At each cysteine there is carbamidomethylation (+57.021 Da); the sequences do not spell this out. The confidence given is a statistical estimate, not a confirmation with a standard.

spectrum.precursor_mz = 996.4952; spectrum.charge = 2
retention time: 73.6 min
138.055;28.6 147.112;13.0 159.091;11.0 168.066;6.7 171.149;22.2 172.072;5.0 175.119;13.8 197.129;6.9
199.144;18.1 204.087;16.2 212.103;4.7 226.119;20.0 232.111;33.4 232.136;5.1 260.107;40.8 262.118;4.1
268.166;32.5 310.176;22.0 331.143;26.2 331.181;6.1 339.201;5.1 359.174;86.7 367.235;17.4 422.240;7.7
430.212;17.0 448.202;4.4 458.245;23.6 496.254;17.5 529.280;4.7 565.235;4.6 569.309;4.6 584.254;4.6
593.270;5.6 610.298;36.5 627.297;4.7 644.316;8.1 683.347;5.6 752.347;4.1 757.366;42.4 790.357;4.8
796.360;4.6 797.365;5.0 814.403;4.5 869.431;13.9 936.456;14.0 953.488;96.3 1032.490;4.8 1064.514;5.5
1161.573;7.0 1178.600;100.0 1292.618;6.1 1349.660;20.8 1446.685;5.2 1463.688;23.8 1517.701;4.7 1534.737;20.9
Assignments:
y1	147.11
W immonium	159.09
a2	171.15
internal NG	172.07
internal PV	197.13
b2	199.14
internal NP	212.10
internal PQ	226.12
internal VC-CO	232.11
internal VC	260.11
internal FN	262.12
y2	310.18
internal CVA	331.14
a3	331.18
b3	359.17
internal PQPV	422.24
internal VCVA	430.21
b4	458.25
y3	496.25
b5	529.28
internal PQPVF	569.31
y4-NH3	593.27
y4	610.30
internal PVFNW	644.32
internal PQPVFN	683.35
y5	757.37
b8-NH3	797.37
y7-NH3	936.46
y7	953.49
y8-NH3	1064.51
y9-NH3	1161.57
y9	1178.60
y11	1349.66
y12-NH3	1446.69
y12	1463.69
y13-NH3	1517.70
y13	1534.74
Sequence: VVCVANGNPQPVFNWYK - 99%
Chemical formula: C92H134N24O24S
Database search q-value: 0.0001
Species: Dreissena polymorpha
Observed mass: 1990.976 Da
Order not shown by the fragments: G7-N8, P9-Q10, P11-V12

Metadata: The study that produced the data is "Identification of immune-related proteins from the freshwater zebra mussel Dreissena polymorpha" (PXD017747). The material is from Dreissena polymorpha. Digest: trypsin. Tandem mass spectra were obtained on Q Exactive HF.